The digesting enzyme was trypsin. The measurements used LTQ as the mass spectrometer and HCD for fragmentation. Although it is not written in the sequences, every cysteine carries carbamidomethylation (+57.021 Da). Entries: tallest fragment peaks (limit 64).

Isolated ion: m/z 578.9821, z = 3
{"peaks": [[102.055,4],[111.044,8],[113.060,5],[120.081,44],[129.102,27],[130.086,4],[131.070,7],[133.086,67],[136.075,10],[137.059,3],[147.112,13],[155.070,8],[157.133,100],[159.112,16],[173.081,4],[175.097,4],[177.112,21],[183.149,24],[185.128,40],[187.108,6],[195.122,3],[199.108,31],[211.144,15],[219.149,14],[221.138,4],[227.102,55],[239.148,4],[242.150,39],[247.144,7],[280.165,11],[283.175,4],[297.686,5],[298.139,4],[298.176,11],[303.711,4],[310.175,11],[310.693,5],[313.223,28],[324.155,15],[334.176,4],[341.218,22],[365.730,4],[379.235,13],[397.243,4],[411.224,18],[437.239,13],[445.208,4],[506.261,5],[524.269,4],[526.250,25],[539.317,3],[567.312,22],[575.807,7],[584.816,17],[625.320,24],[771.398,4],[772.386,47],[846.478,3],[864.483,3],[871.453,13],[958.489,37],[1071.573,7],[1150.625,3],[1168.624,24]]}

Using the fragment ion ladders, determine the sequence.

For precursor m/z 578.9821 and charge 3+: neutral mass 1733.924 Da.

y series read C-terminus first; origin at water plus a proton (19.018):
y1 147.112: +128.094 = K
y2 310.175: +163.063 = Y
y3 411.224: +101.049 = T
y4 526.250: +115.026 = D
y5 625.320: +99.070 = V
y6 772.386: +147.066 = F
y7 871.453: +99.067 = V
y8 958.489: +87.036 = S
y9 1071.573: +113.084 = L/I
y10 1168.624: +97.051 = P
Remainder from the last y ion to MH+: 566.31 = an open gap

Stepping through the b ions from the N-terminus, beginning from a proton (1.007):
b2 185.128: +184.121 = possibly A + L/I (order not shown)
b3 242.150: +57.022 = G
b4 341.218: +99.068 = V
b6 567.312: +226.094 = possibly E + P (order not shown)
b ion 864.483: +297.171 = an open gap

Partial sequence: <gap 184.121>GV<gap 226.094>PLSVFVDTYK. Leu and Ile weigh the same, so both are written L.

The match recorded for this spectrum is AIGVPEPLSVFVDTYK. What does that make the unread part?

Gap 184.121 -> AI (184.121)
Gap 226.094 -> PE (226.095)
Peptide mass: 1733.924 Da (calculated).

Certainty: high
Peak labels:
102.055,imm(E)
120.081,imm(F)
129.102,y1-18
130.086,y1-17
136.075,imm(Y)
147.112,y1
157.133,a2
159.112,int. SV-28
183.149,int. PL-28
185.128,b2
187.108,int. SV
199.108,int. PE-28
211.144,int. PL
219.149,int. VF-28
227.102,int. PE
242.150,b3
247.144,int. VF
280.165,int. PLS-18
298.176,int. PLS
310.175,y2
313.223,a4
324.155,int. PEP
334.176,int. SVF
341.218,b4
397.243,int. PLSV
411.224,y3
437.239,int. PEPL
524.269,int. PEPLS
526.250,y4
539.317,a6
567.312,b6
575.807,y10-18(2+)
584.816,y10(2+)
625.320,y5
772.386,y6
846.478,b9-18
864.483,b9
871.453,y7
958.489,y8
1071.573,y9
1168.624,y10